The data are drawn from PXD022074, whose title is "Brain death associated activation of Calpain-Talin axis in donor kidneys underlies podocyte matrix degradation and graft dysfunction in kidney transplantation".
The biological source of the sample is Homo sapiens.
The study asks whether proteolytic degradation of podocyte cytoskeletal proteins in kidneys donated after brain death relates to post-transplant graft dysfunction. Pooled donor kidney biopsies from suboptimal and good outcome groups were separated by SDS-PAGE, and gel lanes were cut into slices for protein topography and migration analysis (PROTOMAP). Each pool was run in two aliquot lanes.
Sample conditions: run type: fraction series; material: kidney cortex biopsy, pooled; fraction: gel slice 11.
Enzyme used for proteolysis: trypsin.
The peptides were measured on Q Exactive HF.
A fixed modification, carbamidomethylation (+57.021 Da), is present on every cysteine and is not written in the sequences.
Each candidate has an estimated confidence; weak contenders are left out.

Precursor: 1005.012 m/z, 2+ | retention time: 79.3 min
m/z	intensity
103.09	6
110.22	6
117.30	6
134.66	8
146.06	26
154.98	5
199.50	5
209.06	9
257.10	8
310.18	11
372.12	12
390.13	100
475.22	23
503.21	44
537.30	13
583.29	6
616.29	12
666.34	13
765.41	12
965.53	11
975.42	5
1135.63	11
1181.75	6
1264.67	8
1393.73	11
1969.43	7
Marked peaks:
310.18  y_2 +YK
537.30  y_4 +NI
666.34  y_5 +E
765.41  y_6 +V
965.53  y_8 +TV
1135.63  y_10 +GI
1264.67  y_11 +E
1393.73  y_12 +E
390.13  b_3 +[+42.0106]-MTD
503.21  b_4 +L
616.29  b_5 +L
257.10  b_2-H2O
372.12  b_3-H2O
146.06  a_1
475.22  a_4
Proposed peptide: [+42.0106]-MTDLLEEGITVVENIYK (probable)
PTMs: acetylation on the N-terminus; Share of listed intensity explained: 82%; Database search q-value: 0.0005; Taxon: Homo sapiens; Neutral mass: 2008.009 Da